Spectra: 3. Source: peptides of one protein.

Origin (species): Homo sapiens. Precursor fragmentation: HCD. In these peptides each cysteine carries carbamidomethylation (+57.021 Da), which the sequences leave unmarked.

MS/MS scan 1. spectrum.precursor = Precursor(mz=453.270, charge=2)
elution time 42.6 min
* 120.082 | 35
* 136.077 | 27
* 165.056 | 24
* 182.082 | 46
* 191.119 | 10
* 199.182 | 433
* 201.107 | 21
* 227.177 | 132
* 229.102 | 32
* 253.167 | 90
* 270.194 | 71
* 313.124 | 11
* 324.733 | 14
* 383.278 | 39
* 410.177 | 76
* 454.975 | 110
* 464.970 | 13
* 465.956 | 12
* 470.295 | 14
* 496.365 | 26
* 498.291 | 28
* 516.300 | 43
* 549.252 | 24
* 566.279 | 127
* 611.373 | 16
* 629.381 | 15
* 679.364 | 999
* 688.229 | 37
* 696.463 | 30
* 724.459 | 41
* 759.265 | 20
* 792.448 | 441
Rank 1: ILIRPMY
Certainty: almost certain, 99%
Identified fragments: Imm-Y at 136.077, y1 at 182.082, a2 at 199.182, PM-CO internal at 201.107, b2 at 227.177, PM internal at 229.102, IR internal at 270.194, y2 at 313.124, LIR internal at 383.278, y3 at 410.177, b4 at 496.365, IRPM internal at 498.291, y4-NH3 at 549.252, y4 at 566.279, y5 at 679.364, a6 at 696.463, b6 at 724.459, y6 at 792.448

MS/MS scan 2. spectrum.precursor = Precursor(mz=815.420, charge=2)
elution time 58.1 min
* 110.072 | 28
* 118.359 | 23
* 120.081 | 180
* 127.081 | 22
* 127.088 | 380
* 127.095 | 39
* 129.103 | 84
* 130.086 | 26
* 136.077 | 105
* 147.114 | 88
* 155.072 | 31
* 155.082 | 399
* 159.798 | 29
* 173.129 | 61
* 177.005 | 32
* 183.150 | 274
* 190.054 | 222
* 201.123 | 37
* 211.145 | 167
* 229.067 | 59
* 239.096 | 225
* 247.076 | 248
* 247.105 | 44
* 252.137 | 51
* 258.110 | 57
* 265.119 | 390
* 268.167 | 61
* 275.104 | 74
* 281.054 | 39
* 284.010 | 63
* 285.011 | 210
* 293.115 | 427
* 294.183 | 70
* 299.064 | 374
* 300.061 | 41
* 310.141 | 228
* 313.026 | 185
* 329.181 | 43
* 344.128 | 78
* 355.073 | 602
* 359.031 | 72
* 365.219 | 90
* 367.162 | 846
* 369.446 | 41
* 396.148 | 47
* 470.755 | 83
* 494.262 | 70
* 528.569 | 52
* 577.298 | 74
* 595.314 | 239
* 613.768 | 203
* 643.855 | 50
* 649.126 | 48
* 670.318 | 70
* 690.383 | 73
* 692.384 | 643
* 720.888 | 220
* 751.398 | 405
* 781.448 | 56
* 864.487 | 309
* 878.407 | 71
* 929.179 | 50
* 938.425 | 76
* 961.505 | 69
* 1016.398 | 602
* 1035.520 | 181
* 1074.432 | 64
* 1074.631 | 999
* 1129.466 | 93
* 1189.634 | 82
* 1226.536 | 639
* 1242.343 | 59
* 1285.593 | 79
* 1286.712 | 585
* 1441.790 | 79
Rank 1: [+42.0106]-M[+15.9949]GPPDPILGVTEAFK
Certainty: almost certain, 99%
Identified fragments: Imm-F at 120.081, y1-H2O at 129.103, y1-NH3 at 130.086, y1 at 147.114, b1 at 190.054, b2-H2O at 229.067, b2 at 247.076, GPP internal at 252.137, y2 at 294.183, PPD internal at 310.141, b3 at 344.128, y3 at 365.219, GPPD internal at 367.162, y4 at 494.262, y5-H2O at 577.298, y5 at 595.314, y12(2+) at 643.855, y13(2+) at 692.384, y14(2+) at 720.888, y7 at 751.398, y8 at 864.487, b10 at 1035.520, y10 at 1074.631, y11 at 1189.634, y12 at 1286.712

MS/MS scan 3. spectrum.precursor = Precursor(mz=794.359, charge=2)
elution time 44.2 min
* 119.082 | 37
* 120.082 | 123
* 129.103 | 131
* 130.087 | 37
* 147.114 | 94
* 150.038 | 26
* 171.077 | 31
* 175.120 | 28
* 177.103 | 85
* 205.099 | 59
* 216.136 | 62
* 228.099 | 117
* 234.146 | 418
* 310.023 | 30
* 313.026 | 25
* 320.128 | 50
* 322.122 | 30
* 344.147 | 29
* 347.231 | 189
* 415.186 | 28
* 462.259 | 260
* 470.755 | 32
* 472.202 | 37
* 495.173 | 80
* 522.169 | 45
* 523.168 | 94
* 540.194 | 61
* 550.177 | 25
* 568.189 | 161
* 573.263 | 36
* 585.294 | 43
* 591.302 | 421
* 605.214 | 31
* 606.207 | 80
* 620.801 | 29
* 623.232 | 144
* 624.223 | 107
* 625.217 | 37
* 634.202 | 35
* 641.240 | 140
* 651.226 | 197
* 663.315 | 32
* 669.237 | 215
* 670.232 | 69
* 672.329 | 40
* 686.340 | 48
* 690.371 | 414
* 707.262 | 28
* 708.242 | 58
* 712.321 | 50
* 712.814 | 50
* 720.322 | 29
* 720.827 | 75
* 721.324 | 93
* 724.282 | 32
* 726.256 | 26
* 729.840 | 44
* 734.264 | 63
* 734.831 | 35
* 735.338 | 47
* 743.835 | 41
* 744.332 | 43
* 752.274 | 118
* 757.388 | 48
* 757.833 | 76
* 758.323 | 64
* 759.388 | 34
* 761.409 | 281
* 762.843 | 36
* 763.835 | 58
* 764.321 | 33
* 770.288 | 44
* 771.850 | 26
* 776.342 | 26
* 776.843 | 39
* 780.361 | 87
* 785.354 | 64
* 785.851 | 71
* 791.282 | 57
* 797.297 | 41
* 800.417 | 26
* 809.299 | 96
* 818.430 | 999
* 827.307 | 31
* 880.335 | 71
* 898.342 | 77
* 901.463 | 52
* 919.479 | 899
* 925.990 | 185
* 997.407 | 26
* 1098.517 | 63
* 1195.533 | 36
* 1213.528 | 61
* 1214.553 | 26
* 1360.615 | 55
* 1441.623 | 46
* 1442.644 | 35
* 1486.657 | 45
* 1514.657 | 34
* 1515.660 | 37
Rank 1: [+42.0106]-CGFDFTGAVEDISK
Certainty: almost certain, 99%
Identified fragments: Imm-F at 120.082, y1-H2O at 129.103, y1-NH3 at 130.087, y1 at 147.114, GF-CO internal at 177.103, GF internal at 205.099, y2-H2O at 216.136, y2 at 234.146, GFD internal at 320.128, VED internal at 344.147, y3 at 347.231, AVED internal at 415.186, y4 at 462.259, b4 at 522.169, y5 at 591.302, a5 at 641.240, b5-H2O at 651.226, b5 at 669.237, y6 at 690.371, b6-H2O at 752.274, y7 at 761.409, b6 at 770.288, precursor-H2O(2+) at 785.354, precursor-NH3(2+) at 785.851, y8-H2O at 800.417, b7-H2O at 809.299, y8 at 818.430, b7 at 827.307, b8-H2O at 880.335, b8 at 898.342, y9-H2O at 901.463, y9 at 919.479, b9 at 997.407

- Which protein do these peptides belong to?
  Aspartate aminotransferase, mitochondrial (GOT2, P00505).

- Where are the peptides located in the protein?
  MGPPDPILGVTEAFK (38-52), CGFDFTGAVEDISK (187-200), ILIRPMY (310-316).

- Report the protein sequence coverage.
  8% coverage, from 36 of 430 residues.